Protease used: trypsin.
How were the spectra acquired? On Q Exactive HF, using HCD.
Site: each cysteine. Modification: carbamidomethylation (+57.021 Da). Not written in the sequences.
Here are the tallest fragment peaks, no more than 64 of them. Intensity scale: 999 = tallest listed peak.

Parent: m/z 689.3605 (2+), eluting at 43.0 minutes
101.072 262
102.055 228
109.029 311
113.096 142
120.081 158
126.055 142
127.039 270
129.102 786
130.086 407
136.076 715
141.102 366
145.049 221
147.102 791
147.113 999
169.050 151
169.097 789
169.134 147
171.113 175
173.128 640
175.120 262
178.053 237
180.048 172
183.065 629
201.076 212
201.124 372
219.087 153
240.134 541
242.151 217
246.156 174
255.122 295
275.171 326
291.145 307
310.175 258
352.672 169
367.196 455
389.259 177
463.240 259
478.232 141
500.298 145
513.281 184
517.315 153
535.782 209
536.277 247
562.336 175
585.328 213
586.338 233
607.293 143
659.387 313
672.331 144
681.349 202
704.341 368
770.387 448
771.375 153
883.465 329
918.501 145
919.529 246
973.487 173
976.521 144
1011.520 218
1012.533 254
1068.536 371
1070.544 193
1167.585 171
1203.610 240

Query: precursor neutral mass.
With 1.00728 as the proton mass, (m/z − 1.00728) × 2 = 1376.706 Da.

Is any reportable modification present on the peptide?
No, nothing to report.

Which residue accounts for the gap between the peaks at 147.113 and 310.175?
The distance between the peaks is 163.062, which fits the residue mass of tyrosine (Y), 163.063.

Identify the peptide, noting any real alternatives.
RNLEQEIQGYK
Probability: 99%
Runners-up: -

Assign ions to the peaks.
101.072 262 imm(Q)
102.055 228 imm(E)
109.029 311 none
113.096 142 none
120.081 158 none
126.055 142 none
127.039 270 none
129.102 786 y1-H2O
130.086 407 y1-NH3
136.076 715 imm(Y)
141.102 366 none
145.049 221 none
147.102 791 none
147.113 999 y1
169.050 151 none
169.097 789 none
169.134 147 none
171.113 175 none
173.128 640 none
175.120 262 none
178.053 237 none
180.048 172 none
183.065 629 none
201.076 212 none
201.124 372 none
219.087 153 none
240.134 541 none
242.151 217 none
246.156 174 none
255.122 295 none
275.171 326 none
291.145 307 none
310.175 258 y2
352.672 169 none
367.196 455 y3
389.259 177 none
463.240 259 none
478.232 141 y4-NH3
500.298 145 none
513.281 184 b4
517.315 153 none
535.782 209 none
536.277 247 none
562.336 175 none
585.328 213 none
586.338 233 none
607.293 143 b10-H2O++
659.387 313 none
672.331 144 none
681.349 202 none
704.341 368 none
770.387 448 b6
771.375 153 none
883.465 329 b7
918.501 145 none
919.529 246 none
973.487 173 none
976.521 144 none
1011.520 218 b8
1012.533 254 none
1068.536 371 b9
1070.544 193 none
1167.585 171 none
1203.610 240 y10-H2O

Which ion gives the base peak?
The identity of the m/z 147.113 peak is y1: the last residue (K), charge 1+.

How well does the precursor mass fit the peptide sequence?
Compared with the calculated m/z (689.3597), the error amounts to +1.2 ppm.